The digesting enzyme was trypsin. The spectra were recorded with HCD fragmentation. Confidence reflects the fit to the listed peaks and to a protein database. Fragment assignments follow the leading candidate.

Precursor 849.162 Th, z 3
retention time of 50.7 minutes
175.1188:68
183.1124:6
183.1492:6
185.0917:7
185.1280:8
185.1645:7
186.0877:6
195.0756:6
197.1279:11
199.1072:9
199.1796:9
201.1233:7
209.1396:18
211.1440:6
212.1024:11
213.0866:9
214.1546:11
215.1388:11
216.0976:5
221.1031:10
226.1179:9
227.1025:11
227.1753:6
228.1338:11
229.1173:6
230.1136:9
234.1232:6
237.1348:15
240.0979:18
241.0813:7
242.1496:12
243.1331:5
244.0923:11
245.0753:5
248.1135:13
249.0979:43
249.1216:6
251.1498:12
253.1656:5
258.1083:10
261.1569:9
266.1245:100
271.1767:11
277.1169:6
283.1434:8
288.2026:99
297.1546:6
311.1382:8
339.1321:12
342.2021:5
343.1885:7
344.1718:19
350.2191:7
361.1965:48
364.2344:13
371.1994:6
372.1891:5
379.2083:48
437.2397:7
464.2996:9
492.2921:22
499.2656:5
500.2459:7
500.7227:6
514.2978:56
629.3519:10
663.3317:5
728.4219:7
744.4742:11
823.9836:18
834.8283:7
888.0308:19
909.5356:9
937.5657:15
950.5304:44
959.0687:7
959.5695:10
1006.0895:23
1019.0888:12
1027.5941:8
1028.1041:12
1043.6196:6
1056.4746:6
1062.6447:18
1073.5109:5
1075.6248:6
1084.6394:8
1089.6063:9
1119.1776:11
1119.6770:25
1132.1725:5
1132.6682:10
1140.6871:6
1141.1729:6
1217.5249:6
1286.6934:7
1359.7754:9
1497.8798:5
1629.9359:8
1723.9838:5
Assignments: {"y1": 175.12, "y2": 288.20, "y4": 514.30, "y8": 950.53, "y15++": 823.98, "y16++": 909.54, "y17++": 959.07, "y18++": 1027.59, "y20++": 1140.69, "b2": 266.12, "b3": 379.21, "b4": 492.29, "b5": 629.35, "b6": 728.42, "y2-NH3": 271.18, "y9-NH3": 1089.61, "y15-NH3": 1629.94, "y18-NH3++": 1019.09, "y19-NH3++": 1075.62, "y20-NH3++": 1132.17, "b2-H2O": 248.11, "b2-NH3": 249.10, "b3-H2O": 361.20, "a4": 464.30, "internal LS-H2O": 183.11, "internal PL-CO": 183.15, "internal EP-CO": 199.11, "internal II-CO": 199.18, "internal LS": 201.12, "internal HV-CO": 209.14, "internal PL": 211.14, "internal QI-CO": 214.15, "internal LE-CO": 215.14, "internal EP": 227.10, "internal II": 227.18, "internal GGL": 228.13, "internal HV": 237.13, "internal QI": 242.15, "internal LE": 243.13, "internal IH": 251.15, "internal IHV": 350.22, "internal IIH": 364.23, "internal PPLE": 437.24, "internal PPLEPE": 663.33, "y17++ iso1": 959.57, "y18++ iso1": 1028.10, "y20-NH3++ iso1": 1132.67}
Ranking:
1. HQIIHVK(+43.01)GGLSLIRPPLEPEIR - tentative, 40%